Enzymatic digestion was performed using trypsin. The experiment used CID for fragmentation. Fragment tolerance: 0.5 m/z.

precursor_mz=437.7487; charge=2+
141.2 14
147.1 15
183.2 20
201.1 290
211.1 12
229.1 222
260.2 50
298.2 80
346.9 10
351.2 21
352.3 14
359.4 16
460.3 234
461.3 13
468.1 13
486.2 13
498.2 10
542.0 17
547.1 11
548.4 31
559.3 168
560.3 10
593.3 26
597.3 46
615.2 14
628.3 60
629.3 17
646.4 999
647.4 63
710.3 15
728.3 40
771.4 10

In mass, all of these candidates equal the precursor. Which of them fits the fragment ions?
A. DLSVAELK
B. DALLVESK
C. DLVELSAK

Answer: A

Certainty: very strong
Peak annotations: 147.1 y1, 201.1 a2, 229.1 b2, 260.2 y2, 298.2 b3-H2O, 460.3 y4, 461.3 y4 M+1, 486.2 b5, 559.3 y5, 560.3 y5 M+1, 597.3 b6-H2O, 628.3 y6-H2O, 646.4 y6, 647.4 y6 M+1, 728.3 b7